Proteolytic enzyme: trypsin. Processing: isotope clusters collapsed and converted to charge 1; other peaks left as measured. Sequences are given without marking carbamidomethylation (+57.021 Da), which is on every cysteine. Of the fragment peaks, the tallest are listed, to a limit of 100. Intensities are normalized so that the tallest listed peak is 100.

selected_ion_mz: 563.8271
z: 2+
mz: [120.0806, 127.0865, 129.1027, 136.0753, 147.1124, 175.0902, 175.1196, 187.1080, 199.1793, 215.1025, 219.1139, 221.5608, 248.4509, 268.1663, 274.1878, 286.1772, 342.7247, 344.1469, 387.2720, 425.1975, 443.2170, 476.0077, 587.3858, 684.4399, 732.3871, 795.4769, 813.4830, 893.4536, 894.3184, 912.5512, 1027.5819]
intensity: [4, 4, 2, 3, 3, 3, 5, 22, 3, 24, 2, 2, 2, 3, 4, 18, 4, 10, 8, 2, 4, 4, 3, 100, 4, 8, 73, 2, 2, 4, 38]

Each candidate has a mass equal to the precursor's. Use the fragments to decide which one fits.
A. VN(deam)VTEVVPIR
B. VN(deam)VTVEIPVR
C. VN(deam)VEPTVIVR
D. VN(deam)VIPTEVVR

C, sequence VN(deam)VEPTVIVR.

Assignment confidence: high
Peak identities: 175.12 is y1 | 187.11 is a2 | 215.10 is b2 | 274.19 is y2 | 286.18 is a3 | 342.72 is y6^2 | 344.15 is internal N(deam)VE | 387.27 is y3 | 425.20 is b4-H2O | 443.22 is b4 | 587.39 is y5 | 684.44 is y6 | 795.48 is y7-H2O | 813.48 is y7 | 912.55 is y8 | 1027.58 is y9